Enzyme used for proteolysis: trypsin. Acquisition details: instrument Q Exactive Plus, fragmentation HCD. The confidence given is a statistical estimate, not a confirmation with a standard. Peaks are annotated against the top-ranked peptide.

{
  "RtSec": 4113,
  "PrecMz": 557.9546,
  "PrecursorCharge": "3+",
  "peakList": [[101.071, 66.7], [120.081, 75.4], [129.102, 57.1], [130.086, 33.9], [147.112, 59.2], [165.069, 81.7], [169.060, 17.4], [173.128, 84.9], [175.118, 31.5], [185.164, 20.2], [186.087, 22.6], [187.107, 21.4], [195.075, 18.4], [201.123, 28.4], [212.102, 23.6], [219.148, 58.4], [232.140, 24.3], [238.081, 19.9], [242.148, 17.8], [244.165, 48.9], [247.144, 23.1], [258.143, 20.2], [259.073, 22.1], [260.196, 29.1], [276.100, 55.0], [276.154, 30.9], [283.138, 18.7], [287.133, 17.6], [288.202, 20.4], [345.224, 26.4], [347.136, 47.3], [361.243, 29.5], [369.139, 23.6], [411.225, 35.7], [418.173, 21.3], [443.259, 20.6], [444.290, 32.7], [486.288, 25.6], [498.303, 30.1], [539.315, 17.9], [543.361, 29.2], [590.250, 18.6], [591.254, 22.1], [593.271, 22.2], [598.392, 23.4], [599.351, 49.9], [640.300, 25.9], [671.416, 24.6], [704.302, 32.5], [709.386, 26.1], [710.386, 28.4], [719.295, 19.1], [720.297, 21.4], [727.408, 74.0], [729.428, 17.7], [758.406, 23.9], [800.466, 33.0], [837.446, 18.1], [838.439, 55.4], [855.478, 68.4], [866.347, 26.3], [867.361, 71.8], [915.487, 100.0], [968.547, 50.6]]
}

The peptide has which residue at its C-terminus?
K, lysine.

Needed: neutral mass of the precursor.
1670.842 Da; that is (m/z − 1.00728) times 3.

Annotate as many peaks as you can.
727.408 y6
101.071 immonium Q
147.112 y1
129.102 y1-18
838.439 y7-17
276.100 b2
968.547 y8
599.351 y5
347.136 b3
130.086 y1-17
704.302 b7
498.303 y4
361.243 y3
260.196 y2
710.386 y6-17
640.300 b7-64
212.102 b2-64
259.073 b2-17
418.173 b4
283.138 b3-64
287.133 internal TGQ

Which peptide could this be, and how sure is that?
M(ox)QAATGQLQQTHTLK, probability 0.99